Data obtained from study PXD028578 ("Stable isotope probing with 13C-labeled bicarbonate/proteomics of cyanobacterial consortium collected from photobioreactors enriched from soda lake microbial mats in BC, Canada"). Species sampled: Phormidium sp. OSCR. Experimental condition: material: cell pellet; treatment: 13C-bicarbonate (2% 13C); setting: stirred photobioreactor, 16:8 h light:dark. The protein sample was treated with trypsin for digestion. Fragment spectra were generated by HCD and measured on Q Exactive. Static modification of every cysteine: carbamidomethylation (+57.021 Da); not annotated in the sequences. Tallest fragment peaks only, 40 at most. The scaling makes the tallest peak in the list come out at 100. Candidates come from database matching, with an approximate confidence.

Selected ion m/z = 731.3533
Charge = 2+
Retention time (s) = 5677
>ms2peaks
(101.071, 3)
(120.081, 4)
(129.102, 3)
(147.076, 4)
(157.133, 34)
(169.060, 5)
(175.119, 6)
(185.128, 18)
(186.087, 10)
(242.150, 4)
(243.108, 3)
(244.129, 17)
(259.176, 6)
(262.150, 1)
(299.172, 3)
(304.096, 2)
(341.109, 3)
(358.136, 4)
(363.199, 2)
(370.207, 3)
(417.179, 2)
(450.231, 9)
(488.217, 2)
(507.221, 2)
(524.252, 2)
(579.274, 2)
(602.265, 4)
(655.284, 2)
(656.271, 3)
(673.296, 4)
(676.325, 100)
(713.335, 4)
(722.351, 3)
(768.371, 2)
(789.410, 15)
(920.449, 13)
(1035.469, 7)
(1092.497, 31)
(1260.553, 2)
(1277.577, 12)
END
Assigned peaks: 175.119 = y1, 262.150 = y2, 363.199 = y3, 450.231 = y4, 579.274 = y5, 676.325 = y6, 789.410 = y7, 920.449 = y8, 1035.469 = y9, 1092.497 = y10, 1277.577 = y12, 185.128 = b2, 242.150 = b3, 370.207 = b4, 673.296 = b7, 602.265 = y11-NH3^2, 1260.553 = y12-NH3, 655.284 = b7-H2O, 656.271 = b7-NH3, 768.371 = b8-H2O, 157.133 = a2, 722.351 = precursor-H2O^2, 186.087 = int(GQ), 243.108 = int(GQG), 299.172 = int(IGQ), 304.096 = int(GDM), 358.136 = int(GQGD), 417.179 = int(GDMI), 101.071 = immonium Q
Match: AIGQGDMIPESTSR (firm, 99%)
Modifications: none | Elemental formula: C59H100N18O23S | Mass error: -0.6 ppm | Explained intensity: 86% | Backbone bonds with an ion: 12 of 13 | Residues whose order the peaks leave open: A1-I2